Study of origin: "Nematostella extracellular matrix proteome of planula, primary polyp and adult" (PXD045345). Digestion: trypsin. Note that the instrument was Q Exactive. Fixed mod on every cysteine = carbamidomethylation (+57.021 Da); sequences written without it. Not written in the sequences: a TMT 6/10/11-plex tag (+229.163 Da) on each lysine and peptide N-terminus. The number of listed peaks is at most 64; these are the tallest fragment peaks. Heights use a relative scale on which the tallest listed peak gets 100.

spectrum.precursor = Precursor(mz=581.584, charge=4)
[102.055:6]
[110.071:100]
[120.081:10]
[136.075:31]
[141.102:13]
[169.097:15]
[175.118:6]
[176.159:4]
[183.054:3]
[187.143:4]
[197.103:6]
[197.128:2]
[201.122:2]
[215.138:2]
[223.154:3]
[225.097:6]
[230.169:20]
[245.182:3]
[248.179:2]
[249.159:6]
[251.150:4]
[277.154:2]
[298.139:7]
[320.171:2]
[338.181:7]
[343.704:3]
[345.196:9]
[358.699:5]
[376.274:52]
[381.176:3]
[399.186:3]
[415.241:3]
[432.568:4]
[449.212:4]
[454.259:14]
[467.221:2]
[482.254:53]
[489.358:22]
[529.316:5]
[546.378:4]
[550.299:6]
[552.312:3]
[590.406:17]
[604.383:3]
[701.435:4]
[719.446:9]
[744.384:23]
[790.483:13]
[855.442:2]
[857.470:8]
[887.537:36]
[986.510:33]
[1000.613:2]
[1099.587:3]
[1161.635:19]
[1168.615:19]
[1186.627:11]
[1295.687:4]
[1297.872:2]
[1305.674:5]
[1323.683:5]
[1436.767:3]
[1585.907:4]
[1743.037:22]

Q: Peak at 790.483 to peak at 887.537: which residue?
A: The interval measures 97.054 and matches proline (P), residue mass 97.053.

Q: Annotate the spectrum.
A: y1 376.27; y2 489.36; y2^2 245.18; y3 590.41; y4 719.45; y5 790.48; y6 887.54; y7 1000.61; b1 345.20; b2 482.25; b4 744.38; b5 857.47; b6 986.51; b7 1099.59; b7^2 550.30; b8 1186.63; b9 1323.68; b10 1436.77; y4-18 701.44; b8-18 1168.62; b9-18 1305.67; a2 454.26; a9 1295.69; int PA-28 141.10; int PA 169.10; int TL-28 187.14; int SH-28 197.10; int TL-18 197.13; int LS 201.12; int TL 215.14; int HL-28 223.15; int SH 225.10; int YL-28 249.16; int HL 251.15; int YL 277.15; int PAE 298.14; int LSH-18 320.17; int LSH 338.18; int PAET 399.19; int Q[Deamidated]LSH 467.22; E immonium 102.06; H immonium 110.07; Y immonium 136.08; cleaved tag 230.17

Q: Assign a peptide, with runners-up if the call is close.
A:
- DHVYLQ[Deamidated]LSHLPAETLK (very high)

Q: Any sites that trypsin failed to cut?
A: No missed cleavages.

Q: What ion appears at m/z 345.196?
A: m/z 345.196 is assigned as b1, that is, the first residue (D), charge 1+.